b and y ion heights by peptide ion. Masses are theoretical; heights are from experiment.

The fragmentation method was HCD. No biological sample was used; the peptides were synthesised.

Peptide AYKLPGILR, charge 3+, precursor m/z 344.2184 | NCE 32
175.119:32 <y1>
235.108:2 <b2>
278.184:12 <y5++>
288.203:29 <y2>
363.203:3 <b3>
401.287:10 <y3>
458.309:39 <y4>
476.287:17 <b4>
555.361:100 <y5>
630.361:2 <b6>
668.445:28 <y6>
796.540:2 <y7>

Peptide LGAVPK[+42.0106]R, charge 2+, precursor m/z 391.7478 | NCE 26
171.113:30 <b2>
175.119:7 <y1>
242.150:43 <b3>
271.176:3 <y4++>
341.218:3 <b4>
345.224:1 <y2>
442.277:100 <y3>
541.346:15 <y4>
612.383:25 <y5>
669.404:71 <y6>

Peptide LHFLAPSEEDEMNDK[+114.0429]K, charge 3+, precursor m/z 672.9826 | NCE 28
147.113:8 <y1>
251.150:51 <b2>
389.251:37 <y2>
398.219:32 <b3>
497.219:9 <y7++>
504.278:15 <y3>
511.303:19 <b4>
561.740:5 <y8++>
570.272:5 <b10++>
582.340:100 <b5>
618.321:42 <y4>
718.304:43 <y11++>
749.361:46 <y5>
753.822:21 <y12++>
766.425:14 <b7>
878.404:29 <y6>
883.899:11 <y14++>
895.467:27 <b8>
993.431:53 <y7>
1024.510:11 <b9>
1122.473:11 <y8>
1139.537:11 <b10>
1268.579:12 <b11>
1338.548:6 <y10>
1435.601:8 <y11>

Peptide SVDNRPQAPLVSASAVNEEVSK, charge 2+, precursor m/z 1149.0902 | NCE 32
147.113:17 <y1>
187.108:8 <b2>
234.145:98 <y2>
333.213:60 <y3>
462.256:48 <y4>
572.279:60 <b5>
589.320:23 <b11++>
591.298:39 <y5>
610.312:6 <y12++>
632.836:10 <b12++>
668.354:12 <b13++>
705.341:72 <y6>
711.870:18 <b14++>
747.389:7 <b15++>
796.923:9 <b16++>
797.390:27 <b7>
804.410:25 <y7>
853.945:6 <b17++>
868.427:68 <b8>
875.447:24 <y8>
918.466:25 <b18++>
962.479:19 <y9>
965.480:5 <b9>
982.987:9 <b19++>
998.527:100 <y19++>
1032.521:5 <b20++>
1033.516:12 <y10>
1056.040:6 <y20++>
1078.564:43 <b10>
1120.548:35 <y11>
1177.632:98 <b11>
1219.616:10 <y12>
1264.664:26 <b12>
1335.702:36 <b13>
1422.734:17 <b14>
1429.753:28 <y14>
1493.771:35 <b15>
1500.790:5 <y15>
1592.839:49 <b16>
1706.882:18 <b17>
1725.902:11 <y17>
1835.925:11 <b18>
1964.967:22 <b19>

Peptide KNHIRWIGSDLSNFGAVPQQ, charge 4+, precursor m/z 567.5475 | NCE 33
147.076:69 <y1>
217.135:1 <b5+++>
243.145:3 <b2>
275.135:5 <y2>
372.188:100 <y3>
380.204:1 <b3>
403.216:3 <b10+++>
469.921:3 <b12+++>
471.256:9 <y4>
474.780:5 <b7++>
493.288:2 <b4>
503.291:3 <b8++>
507.936:1 <b13+++>
542.293:3 <y5>
546.807:3 <b9++>
556.958:3 <b14+++>
575.966:4 <b15+++>
599.315:3 <y6>
604.320:60 <b10++>
660.862:29 <b11++>
704.378:21 <b12++>
746.383:1 <y7>
761.400:49 <b13++>
834.934:3 <b14++>
863.445:13 <b15++>
898.963:17 <b16++>
944.489:2 <y17++>
1207.633:2 <b10>

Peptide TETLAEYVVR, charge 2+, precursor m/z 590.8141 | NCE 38
175.119:29 <y1>
231.098:67 <b2>
274.187:8 <y2>
332.145:19 <b3>
373.256:8 <y3>
536.319:37 <y4>
665.362:38 <y5>
736.399:100 <y6>
849.483:41 <y7>
950.531:68 <y8>
1079.573:2 <y9>

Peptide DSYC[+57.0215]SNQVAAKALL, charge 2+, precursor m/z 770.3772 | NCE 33
132.102:37 <y1>
203.066:31 <b2>
245.186:66 <y2>
316.223:7 <y3>
366.130:37 <b3>
444.318:100 <y4>
515.355:57 <y5>
526.160:20 <b4>
586.392:73 <y6>
685.461:33 <y7>
727.235:10 <b6>
855.294:31 <b7>
927.562:14 <y9>
954.362:17 <b8>
1014.594:24 <y10>
1025.399:10 <b9>
1096.436:19 <b10>
1174.625:29 <y11>
1295.568:24 <b12>